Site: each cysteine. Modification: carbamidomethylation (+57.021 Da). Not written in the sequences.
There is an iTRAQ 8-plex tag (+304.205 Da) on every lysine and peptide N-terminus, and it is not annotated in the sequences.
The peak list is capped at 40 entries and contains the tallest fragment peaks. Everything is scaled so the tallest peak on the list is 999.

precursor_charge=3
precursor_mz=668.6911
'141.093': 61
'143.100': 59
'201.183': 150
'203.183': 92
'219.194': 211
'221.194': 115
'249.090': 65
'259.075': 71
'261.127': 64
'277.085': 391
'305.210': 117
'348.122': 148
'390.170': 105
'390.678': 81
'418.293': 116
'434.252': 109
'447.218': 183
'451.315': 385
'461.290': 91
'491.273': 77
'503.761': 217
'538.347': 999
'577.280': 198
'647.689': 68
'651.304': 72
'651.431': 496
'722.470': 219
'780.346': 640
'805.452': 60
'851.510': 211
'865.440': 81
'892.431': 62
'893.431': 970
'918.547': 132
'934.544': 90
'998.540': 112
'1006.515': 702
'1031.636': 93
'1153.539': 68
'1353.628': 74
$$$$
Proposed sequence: EGCELIM(+15.99)EAISK
Probability correct: 99%
Not ruled out: -
Formula: C71[13C]14H146N20[15N]2O28S2 | Calculated monoisotopic mass: 2003.0529 Da | Matched intensity: 76% | Bond coverage: 11 of 11 | Measured neutral mass: 2003.051 Da | Residues whose order the peaks leave open: none
Assignments: y2 (538.347); b5 (893.431); b6 (1006.515); b4 (780.346); y3 (651.431); internal-M(+15.99)E (277.085); y1 (451.315); y4 (722.470); y5 (851.510); internal-M(+15.99)EA (348.122); whole tag (305.210); y6 (998.540); b1 (434.252); internal-IM(+15.99)E (390.170); y6-CH4SO (934.544); a5 (865.440); b2 (491.273); b9 (1353.628); b3 (651.304); internal-M(+15.99)E-H2O (259.075); b7 (1153.539); internal-M(+15.99)E-CO (249.090); internal-IM(+15.99) (261.127)

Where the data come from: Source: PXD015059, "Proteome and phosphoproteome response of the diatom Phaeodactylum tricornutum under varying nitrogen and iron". Taxonomy: Phaeodactylum tricornutum. Sample details: material: cells. Proteins were cut into peptides with trypsin. These spectra were measured on LTQ Orbitrap Velos.